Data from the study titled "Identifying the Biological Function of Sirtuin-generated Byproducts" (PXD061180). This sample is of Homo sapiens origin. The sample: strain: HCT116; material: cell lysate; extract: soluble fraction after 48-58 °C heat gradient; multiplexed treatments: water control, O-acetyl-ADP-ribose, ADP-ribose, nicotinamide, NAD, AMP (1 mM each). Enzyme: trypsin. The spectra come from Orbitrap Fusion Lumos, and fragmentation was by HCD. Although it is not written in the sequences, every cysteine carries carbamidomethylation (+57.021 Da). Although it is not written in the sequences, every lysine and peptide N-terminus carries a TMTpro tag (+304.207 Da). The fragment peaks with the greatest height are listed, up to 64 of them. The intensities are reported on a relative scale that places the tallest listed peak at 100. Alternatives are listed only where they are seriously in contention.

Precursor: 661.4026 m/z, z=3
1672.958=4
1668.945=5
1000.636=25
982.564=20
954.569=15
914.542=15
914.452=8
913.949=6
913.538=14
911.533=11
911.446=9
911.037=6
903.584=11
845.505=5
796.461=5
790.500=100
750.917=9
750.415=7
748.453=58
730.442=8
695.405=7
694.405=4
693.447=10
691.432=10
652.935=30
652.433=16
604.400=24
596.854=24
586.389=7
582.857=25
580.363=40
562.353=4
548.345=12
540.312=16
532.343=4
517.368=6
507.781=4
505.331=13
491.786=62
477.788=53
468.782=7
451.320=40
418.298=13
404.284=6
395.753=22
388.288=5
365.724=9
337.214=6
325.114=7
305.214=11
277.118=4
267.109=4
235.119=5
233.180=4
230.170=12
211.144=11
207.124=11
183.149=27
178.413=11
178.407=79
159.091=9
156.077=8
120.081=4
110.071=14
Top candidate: LSVSGPHPLPIEK
Confidence: 99%
Theoretical neutral mass: 1981.1857 Da; Precursor mass error: +0.1 ppm; Backbone bonds with an ion: 12 of 12; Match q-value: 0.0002; Source protein: DENN domain-containing protein 4C (DENND4C, Q5VZ89); Species: Homo sapiens; Order not shown by the fragments: none
Fragment ions:
ion	m/z
imm(H)	110.07
int PL-CO	183.15
int PH-CO	207.12
int PL	211.14
int PH	235.12
whole tag	305.21
y4++	395.75
b1	418.30
y1	451.32
b7++	491.79
b2	505.33
b8++	540.31
y2-H2O	562.35
y2	580.36
b3-H2O	586.39
b9++	596.85
b3	604.40
b4	691.43
y3	693.45
b5-H2O	730.44
b5	748.45
y4	790.50
b6	845.51
y5	903.58
a7	954.57
b7	982.56
y6	1000.64